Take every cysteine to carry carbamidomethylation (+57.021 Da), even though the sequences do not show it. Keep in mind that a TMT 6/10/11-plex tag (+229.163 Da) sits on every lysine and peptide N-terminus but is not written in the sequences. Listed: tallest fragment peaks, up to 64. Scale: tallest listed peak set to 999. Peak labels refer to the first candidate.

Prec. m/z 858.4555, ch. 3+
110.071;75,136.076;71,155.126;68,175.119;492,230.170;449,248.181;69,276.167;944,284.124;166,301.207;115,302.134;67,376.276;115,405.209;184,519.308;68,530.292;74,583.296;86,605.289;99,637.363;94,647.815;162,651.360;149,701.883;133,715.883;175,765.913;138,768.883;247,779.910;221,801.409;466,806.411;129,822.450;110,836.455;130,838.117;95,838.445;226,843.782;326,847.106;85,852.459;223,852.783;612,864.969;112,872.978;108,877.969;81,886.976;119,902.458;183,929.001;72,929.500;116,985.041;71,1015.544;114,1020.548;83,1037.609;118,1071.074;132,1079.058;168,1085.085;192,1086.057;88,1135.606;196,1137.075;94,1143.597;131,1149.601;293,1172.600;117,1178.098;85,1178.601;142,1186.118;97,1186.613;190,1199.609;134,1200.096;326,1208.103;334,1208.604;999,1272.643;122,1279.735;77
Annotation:
imm. Y: 136.076
y1: 175.119
cleaved tag: 230.170
y2: 276.167
b1: 301.207
y3: 405.209
b5++: 519.308
y5: 605.289
y11++: 647.815
b8++: 715.883
y13++: 768.883
b9++: 779.910
y7: 801.409
b10++: 836.455
precursor-H2O+++: 852.459
precursor-NH3+++: 852.783
b11-H2O++: 877.969
b11++: 886.976
y8: 902.458
b13++: 985.041
y9: 1015.544
b14++: 1020.548
b5: 1037.609
b15++: 1085.085
y17++: 1137.075
y10: 1143.597
b16++: 1149.601
b7: 1279.735
Proposed sequence: AYKSELEEQLTPVAEETR plus a sodium ion in place of a proton (+21.982 Da), site not determined
Chance of being right: 90%
Other candidates: nothing close
Source protein: Apolipoprotein E (APOE, P02649) | Location: 91-108 | Species: Homo sapiens | Precursor neutral mass: 2572.345 Da

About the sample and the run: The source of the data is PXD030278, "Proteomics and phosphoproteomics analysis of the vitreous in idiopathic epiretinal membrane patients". The sample analysed here came from Homo sapiens. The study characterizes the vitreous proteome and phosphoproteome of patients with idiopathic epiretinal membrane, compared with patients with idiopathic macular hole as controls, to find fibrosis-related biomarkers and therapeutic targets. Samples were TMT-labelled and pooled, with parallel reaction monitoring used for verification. Conditions of this sample: material: vitreous humor. Proteolytic enzyme: trypsin. Fragmentation was carried out by HCD, with Orbitrap Exploris 480 as the instrument.